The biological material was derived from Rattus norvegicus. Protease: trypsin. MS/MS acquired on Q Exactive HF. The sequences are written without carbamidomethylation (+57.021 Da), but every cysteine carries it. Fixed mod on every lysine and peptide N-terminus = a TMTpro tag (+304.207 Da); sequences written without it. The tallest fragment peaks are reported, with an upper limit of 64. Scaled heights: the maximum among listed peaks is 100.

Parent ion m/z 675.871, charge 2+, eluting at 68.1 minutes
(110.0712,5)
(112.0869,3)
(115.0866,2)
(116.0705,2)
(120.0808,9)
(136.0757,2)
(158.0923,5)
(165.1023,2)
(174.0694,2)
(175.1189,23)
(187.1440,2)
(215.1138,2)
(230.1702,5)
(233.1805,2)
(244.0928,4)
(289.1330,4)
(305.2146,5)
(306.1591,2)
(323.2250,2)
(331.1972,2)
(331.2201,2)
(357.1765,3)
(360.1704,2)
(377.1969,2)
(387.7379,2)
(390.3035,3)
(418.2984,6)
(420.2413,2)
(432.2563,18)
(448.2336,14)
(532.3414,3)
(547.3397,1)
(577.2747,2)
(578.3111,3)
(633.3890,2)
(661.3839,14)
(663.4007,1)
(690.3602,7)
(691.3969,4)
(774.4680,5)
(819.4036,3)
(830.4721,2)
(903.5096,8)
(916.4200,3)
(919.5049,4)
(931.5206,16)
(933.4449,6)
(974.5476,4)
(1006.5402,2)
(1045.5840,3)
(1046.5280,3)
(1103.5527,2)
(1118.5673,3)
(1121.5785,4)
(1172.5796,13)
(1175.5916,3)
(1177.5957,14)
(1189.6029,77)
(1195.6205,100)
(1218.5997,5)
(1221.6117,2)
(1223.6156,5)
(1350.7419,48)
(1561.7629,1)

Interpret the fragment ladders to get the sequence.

The precursor ion at m/z 675.871 carries charge 2+, so its neutral mass is 1349.727 Da.

The y series goes from the C-terminus, and its starting value is water plus a proton (19.018):
y1 175.1189: +156.1011 = R
y2 306.1591: +131.0402 = M
y3 377.1969: +71.0378 = A
y4 448.2336: +71.0367 = A
y5 577.2747: +129.0411 = E
y6 690.3602: +113.0855 = L/I
y7 819.4036: +129.0434 = E
y8 933.4449: +114.0413 = N
Between the last y ion and the whole peptide (MH+): 417.29 = L/I with the terminal +304.21

Start at 1.007 (a proton) and follow the b series from the N-terminus:
b1 418.2984: +417.2911 = L/I with the terminal +304.21
b2 532.3414: +114.0430 = N
b3 661.3839: +129.0425 = E
b4 774.4680: +113.0841 = L/I
b5 903.5096: +129.0416 = E
b6 974.5476: +71.0380 = A
b7 1045.5840: +71.0364 = A
Spacing between the final b ion and MH+ minus water: 287.14 = possibly M + R, or T + W (order not shown)

The spectrum matches LNEIEAAMR, whose calculated mass is 1349.730 Da. The masses do not tell L from I, so that choice is not read from the ladders.

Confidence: 99%
Fragment annotation: 175.1189 -> y1, 306.1591 -> y2, 377.1969 -> y3, 448.2336 -> y4, 577.2747 -> y5, 690.3602 -> y6, 819.4036 -> y7, 933.4449 -> y8, 418.2984 -> b1, 532.3414 -> b2, 661.3839 -> b3, 774.4680 -> b4, 903.5096 -> b5, 974.5476 -> b6, 1045.5840 -> b7, 158.0923 -> y1-NH3, 289.1330 -> y2-NH3, 360.1704 -> y3-NH3, 916.4200 -> y8-NH3, 390.3035 -> a1, 633.3890 -> a3, 1350.7419 -> precursor, 357.1765 -> int. NEI, 112.0869 -> imm(R-NH3), 305.2146 -> cleaved tag